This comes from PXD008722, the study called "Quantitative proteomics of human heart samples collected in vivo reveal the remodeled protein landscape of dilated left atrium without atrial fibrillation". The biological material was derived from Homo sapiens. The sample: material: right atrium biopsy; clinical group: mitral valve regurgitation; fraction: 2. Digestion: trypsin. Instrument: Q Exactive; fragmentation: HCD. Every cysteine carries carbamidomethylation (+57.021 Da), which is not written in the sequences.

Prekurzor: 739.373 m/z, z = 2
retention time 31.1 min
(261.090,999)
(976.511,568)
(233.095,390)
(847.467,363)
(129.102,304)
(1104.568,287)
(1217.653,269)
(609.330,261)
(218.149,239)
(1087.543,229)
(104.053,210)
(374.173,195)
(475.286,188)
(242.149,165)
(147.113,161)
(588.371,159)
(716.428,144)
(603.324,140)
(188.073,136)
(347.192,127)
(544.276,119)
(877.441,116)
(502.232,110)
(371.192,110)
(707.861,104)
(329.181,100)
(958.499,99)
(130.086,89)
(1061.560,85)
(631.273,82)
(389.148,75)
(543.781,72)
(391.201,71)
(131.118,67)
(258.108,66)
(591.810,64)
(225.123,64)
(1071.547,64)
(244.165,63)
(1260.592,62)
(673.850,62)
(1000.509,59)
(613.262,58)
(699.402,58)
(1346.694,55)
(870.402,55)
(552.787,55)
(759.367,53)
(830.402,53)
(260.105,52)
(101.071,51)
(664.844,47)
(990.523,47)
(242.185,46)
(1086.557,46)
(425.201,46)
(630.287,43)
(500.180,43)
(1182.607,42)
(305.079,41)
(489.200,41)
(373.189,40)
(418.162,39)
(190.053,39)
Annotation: 147.113 y1, 218.149 y2, 347.192 y3, 475.286 y4, 588.371 y5, 716.428 y6, 847.467 y7, 976.511 y8, 1104.568 y9, 552.787 y9 2+, 1217.653 y10, 609.330 y10 2+, 1346.694 y11, 673.850 y11 2+, 261.090 b2, 374.173 b3, 502.232 b4, 631.273 b5, 1260.592 b10, 129.102 y1-H2O, 130.086 y1-NH3, 329.181 y3-H2O, 699.402 y6-NH3, 958.499 y8-H2O, 1086.557 y9-H2O, 1087.543 y9-NH3, 543.781 y9-H2O 2+, 544.276 y9-NH3 2+, 664.844 y11-H2O 2+, 613.262 b5-H2O, 233.095 a2, 242.149 int. LQ, 242.185 int. LK, 258.108 int. QE, 260.105 int. MQ, 371.192 int. ELQ, 373.189 int. MQL, 389.148 int. QEM, 101.071 imm Q, 104.053 imm M
Match: MELQEMQLKEAK 0.50; alternatively MEIQEMQLKEAK 0.50
Mass alone cannot separate the I and L versions.
Observed mass: 1476.731 Da